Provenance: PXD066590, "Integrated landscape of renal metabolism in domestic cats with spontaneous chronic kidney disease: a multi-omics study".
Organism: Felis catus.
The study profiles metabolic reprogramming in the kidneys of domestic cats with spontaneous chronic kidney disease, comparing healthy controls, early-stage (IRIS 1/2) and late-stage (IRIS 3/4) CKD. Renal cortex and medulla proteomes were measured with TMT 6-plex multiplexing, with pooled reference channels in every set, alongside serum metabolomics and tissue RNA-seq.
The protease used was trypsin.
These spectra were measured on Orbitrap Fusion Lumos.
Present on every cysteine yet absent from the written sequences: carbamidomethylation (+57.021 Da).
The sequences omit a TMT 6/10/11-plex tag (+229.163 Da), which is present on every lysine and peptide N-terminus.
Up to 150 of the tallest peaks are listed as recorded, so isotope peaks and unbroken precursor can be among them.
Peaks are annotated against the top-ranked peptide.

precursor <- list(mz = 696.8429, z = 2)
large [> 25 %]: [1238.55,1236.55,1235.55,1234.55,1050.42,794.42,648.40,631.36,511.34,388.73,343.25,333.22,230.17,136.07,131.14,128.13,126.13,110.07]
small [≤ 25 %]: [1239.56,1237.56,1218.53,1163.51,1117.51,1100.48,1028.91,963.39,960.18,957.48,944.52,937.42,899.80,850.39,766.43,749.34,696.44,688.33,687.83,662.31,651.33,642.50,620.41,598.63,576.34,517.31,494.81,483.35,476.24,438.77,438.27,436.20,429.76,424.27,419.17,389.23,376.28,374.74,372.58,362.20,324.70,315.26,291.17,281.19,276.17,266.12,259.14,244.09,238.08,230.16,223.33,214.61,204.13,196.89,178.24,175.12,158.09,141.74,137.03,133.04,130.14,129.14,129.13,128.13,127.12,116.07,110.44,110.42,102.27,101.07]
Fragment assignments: y(1) at 175.12, y(2) at 276.17, y(3) at 436.20, y(7) at 963.39, y(8) at 1050.42, b(1) at 343.25, b(3) at 517.31, b(4) at 631.36, b(5) at 794.42, b(6) at 957.48, b(7) at 1117.51, y(1)-17 at 158.09, y(2)-17 at 259.14, y(3)-17 at 419.17, b(7)-17 at 1100.48, a(1) at 315.26, a(5) at 766.43, precursor-18^2 at 687.83, precursor-17^2 at 688.33, imm C(cam) at 133.04, imm Y at 136.07, tag ion at 230.17, reporter ion at 126.13, reporter ion at 127.12, reporter ion at 128.13, reporter ion at 128.13, reporter ion at 129.13, reporter ion at 129.14, reporter ion at 130.14, reporter ion at 131.14
ID: LSSNYYCTR [high]
Precursor mass error: +0.4 ppm
Explained intensity: 43%
Cleavages seen: 8 of 8
Precursor neutral mass: 1391.671 Da
Residues the ladder does not order: none